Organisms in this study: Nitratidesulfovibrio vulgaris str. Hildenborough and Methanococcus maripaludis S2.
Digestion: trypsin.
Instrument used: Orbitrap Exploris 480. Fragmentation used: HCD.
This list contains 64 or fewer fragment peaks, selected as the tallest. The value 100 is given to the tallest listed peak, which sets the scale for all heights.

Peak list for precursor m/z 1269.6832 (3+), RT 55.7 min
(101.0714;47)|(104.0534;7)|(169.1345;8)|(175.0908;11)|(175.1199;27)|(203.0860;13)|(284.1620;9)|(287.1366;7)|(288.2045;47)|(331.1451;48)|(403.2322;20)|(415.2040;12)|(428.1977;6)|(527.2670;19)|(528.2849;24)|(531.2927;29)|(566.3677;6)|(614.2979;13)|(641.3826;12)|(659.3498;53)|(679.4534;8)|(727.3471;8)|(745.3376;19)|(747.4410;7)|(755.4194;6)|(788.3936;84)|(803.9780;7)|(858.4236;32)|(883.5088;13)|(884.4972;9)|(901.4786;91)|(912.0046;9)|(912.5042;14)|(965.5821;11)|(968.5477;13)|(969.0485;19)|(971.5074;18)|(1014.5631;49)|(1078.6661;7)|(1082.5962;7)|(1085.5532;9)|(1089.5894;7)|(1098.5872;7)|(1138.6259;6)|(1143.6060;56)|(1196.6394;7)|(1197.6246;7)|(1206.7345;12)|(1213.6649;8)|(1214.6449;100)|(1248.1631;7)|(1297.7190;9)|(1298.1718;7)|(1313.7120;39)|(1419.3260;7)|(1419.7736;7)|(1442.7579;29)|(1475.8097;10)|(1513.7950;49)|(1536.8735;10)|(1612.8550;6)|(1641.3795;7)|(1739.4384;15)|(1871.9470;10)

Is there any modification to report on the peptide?
The answer is no.

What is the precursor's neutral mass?
3806.028 Da, the result of (m/z minus 1.00728) times 3.

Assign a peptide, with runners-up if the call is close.
MAQPVSMIINKPLITANIGDSVAEVAEILEQQDIR (prob. 99%)

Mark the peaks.
101.0714: imm. Q
104.0534: imm. M
175.0908: a2
175.1199: y1
203.0860: b2
284.1620: int PVS
287.1366: int TAN
288.2045: y2
331.1451: b3
403.2322: y3
415.2040: int PVSM
428.1977: b4
527.2670: b5
528.2849: int PVSMI
531.2927: y4
614.2979: b6
659.3498: y5
745.3376: b7
788.3936: y6
858.4236: b8
901.4786: y7
912.0046: b17 2+
912.5042: b17 2+ isotope
968.5477: b18 2+
969.0485: b18 2+ isotope
971.5074: b9
1014.5631: y8
1085.5532: b10
1138.6259: b22-H2O 2+
1143.6060: y9
1197.6246: y10-NH3
1214.6449: y10
1313.7120: y11
1442.7579: y12
1513.7950: y13
1536.8735: b14
1612.8550: y14
1871.9470: y17

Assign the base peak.
Peak at m/z 1214.6449, assigned y10: the last 10 residues (AEILEQQDIR), charge 1+.